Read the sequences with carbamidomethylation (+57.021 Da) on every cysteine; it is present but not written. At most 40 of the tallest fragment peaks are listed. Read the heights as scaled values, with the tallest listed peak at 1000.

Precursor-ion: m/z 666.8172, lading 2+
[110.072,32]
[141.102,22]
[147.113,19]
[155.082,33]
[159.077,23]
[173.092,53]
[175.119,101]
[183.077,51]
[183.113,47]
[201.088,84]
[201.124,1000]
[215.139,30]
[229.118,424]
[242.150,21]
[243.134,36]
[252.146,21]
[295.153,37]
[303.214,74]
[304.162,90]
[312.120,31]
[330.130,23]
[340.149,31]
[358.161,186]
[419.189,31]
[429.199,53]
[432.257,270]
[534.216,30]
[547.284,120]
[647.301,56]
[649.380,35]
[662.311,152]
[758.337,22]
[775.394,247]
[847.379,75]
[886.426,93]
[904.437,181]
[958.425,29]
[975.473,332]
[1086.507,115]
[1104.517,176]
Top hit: DLEAELDDERK
Probability correct: 99%
Other candidates: none in contention
Modified residues: none | Calculated mass: 1331.6205 Da | Backbone bonds with an ion: 9 of 10 | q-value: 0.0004 | Observed mass: 1331.620 Da
Peak labels:
[110.072,32] none
[141.102,22] none
[147.113,19] y1
[155.082,33] none
[159.077,23] none
[173.092,53] int EA-CO
[175.119,101] none
[183.077,51] int EA-H2O
[183.113,47] none
[201.088,84] int EA
[201.124,1000] a2
[215.139,30] int LE-CO
[229.118,424] b2
[242.150,21] none
[243.134,36] int LE
[252.146,21] none
[295.153,37] none
[303.214,74] y2
[304.162,90] none
[312.120,31] int EAE-H2O
[330.130,23] int EAE
[340.149,31] b3-H2O
[358.161,186] b3
[419.189,31] none
[429.199,53] b4
[432.257,270] y3
[534.216,30] none
[547.284,120] y4
[647.301,56] none
[649.380,35] none
[662.311,152] y5
[758.337,22] none
[775.394,247] y6
[847.379,75] none
[886.426,93] y7-H2O
[904.437,181] y7
[958.425,29] none
[975.473,332] y8
[1086.507,115] y9-H2O
[1104.517,176] y9

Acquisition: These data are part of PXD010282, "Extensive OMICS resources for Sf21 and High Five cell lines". Species listed for the study: Spodoptera frugiperda and Trichoplusia ni. Sample conditions: strain: Sf21; material: cells; extract: tryptic peptides, high pH reversed-phase prefractionated; method: MaxQuant Andromeda peak list, HCD FTMS. Proteins were digested with trypsin. Processing: isotope clusters collapsed and converted to charge 1; other peaks left as measured.